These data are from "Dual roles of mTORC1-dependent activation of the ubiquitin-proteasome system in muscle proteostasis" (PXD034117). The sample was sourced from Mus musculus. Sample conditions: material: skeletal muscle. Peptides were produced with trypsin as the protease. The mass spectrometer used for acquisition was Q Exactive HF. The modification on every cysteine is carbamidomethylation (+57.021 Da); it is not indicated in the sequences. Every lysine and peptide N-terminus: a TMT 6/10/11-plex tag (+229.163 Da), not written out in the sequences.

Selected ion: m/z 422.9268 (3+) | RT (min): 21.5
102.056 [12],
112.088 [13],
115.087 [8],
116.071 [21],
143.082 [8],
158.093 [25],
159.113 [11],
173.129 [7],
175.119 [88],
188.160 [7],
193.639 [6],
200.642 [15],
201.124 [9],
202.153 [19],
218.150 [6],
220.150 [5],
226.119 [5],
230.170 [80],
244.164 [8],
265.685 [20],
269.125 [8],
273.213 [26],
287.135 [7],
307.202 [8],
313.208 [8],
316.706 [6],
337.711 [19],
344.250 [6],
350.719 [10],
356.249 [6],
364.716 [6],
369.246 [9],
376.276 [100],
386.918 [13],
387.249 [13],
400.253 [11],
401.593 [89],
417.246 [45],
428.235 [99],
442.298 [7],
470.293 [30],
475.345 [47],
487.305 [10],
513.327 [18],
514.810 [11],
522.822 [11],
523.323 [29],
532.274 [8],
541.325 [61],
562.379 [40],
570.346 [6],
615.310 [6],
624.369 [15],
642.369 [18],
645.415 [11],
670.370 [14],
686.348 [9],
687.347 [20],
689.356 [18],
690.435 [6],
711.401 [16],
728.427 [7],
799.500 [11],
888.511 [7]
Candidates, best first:
#1 RTAM[Oxidation]SVK 95%
Formula: C48[13C]8H101N13[15N]2O15S
Theoretical neutral mass: 1265.7531 Da
Backbone bonds with an ion: 5 of 6
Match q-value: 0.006
From protein: Titin (Ttn, A2ASS6)
Position in protein: 32307-32313
Precursor neutral mass: 1265.759 Da
Residues the ladder does not order: A3-M4
Assignments: y1 at 376.276, y2 at 475.345, y3 at 562.379, b1^2+ at 193.639, b2^2+ at 244.164, y4-CH4SO at 645.415, b2-NH3 at 470.293, b3-NH3 at 541.325, b5-CH4SO at 728.427, precursor-CH4SO^3+ at 401.593, precursor-NH3^3+ at 417.246, R-NH3 immonium at 112.088, cleaved tag at 230.170